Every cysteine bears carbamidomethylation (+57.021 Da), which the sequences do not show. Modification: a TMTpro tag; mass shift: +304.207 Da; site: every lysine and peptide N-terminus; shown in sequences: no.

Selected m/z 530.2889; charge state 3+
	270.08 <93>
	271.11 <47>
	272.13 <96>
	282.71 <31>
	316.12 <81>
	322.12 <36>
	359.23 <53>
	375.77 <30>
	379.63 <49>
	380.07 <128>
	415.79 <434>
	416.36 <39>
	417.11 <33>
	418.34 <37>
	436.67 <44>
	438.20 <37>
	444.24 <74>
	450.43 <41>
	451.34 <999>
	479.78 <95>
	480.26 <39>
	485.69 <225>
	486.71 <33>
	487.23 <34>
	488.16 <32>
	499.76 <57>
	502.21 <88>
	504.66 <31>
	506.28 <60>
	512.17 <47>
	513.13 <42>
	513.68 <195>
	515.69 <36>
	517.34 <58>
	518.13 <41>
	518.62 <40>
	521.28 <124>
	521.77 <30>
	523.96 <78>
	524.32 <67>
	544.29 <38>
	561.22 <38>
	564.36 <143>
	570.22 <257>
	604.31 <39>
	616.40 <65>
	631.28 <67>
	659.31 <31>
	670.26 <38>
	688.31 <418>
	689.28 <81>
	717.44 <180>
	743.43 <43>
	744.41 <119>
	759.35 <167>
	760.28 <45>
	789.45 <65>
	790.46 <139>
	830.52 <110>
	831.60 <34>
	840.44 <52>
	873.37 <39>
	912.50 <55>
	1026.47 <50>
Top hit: IGELLAGEDDPR, 99%
PTMs: only the fixed ones; Elemental formula: C62[13C]7H114N16[15N]2O24; Share of listed intensity explained: 52%; Backbone bonds with an ion: 8 of 11; Protein's organism: Streptomyces formicae; Measured neutral mass: 1587.845 Da; Order taken from the database: G2-E3, P11-R12
Peaks accounted for: {"272.13": "y(2)", "316.12": "y(5)^2+", "380.07": "y(7)^2+", "415.79": "b(5)^2+", "418.34": "b(1)", "436.67": "y(8)^2+", "451.34": "b(6)^2+", "479.78": "b(7)^2+", "502.21": "y(4)", "544.29": "b(8)^2+", "604.31": "b(3)", "631.28": "y(5)", "659.31": "b(10)^2+", "688.31": "y(6)", "689.28": "y(6) M+1", "717.44": "b(4)", "759.35": "y(7)", "760.28": "y(7) M+1", "830.52": "b(5)", "831.60": "b(5) M+1"}

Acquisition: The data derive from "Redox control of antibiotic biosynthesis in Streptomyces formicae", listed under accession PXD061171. The analysed material came from Streptomyces formicae. Experimental condition: material: whole-cell biomass; medium: SFM agar; time: 5 days growth. Protein cleavage by trypsin. Instrument: Orbitrap Eclipse, CID. Low-resolution MS/MS; allow 0.5 m/z on fragment masses.